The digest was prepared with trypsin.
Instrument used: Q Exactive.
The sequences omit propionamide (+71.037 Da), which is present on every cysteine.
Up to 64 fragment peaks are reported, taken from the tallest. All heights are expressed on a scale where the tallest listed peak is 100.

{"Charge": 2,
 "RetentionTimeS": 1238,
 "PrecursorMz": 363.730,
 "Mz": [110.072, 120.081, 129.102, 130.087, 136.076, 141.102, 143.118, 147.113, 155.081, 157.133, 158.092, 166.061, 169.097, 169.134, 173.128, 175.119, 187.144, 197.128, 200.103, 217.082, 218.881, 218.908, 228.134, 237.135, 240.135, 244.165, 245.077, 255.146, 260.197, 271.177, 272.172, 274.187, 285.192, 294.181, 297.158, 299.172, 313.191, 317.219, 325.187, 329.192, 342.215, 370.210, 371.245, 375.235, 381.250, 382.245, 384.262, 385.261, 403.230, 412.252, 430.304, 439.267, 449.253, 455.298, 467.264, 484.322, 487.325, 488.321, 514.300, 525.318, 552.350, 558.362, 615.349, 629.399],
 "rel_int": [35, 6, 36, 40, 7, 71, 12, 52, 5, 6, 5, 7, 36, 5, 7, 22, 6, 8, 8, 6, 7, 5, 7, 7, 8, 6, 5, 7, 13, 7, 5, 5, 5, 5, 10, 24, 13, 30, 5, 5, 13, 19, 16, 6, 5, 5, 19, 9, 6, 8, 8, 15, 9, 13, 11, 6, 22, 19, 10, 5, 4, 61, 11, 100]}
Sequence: PAAGLGIK
Confidence in the match: 65%
Other candidates: PAAGIGIK [35%]
Observed mass: 725.445 Da
Peak assignments, assuming the first:
y1-H2O 129.102
y1-NH3 130.087
a2 141.102
y1 147.113
b2 169.097
AAG internal 200.103
GLG internal 228.134
b3 240.135
y5(2+) 244.165
y2 260.197
b4 297.158
AGLG internal 299.172
y3 317.219
y4 430.304
a6 439.267
b6-H2O 449.253
b6 467.264
y5 487.325
y6 558.362
y7 629.399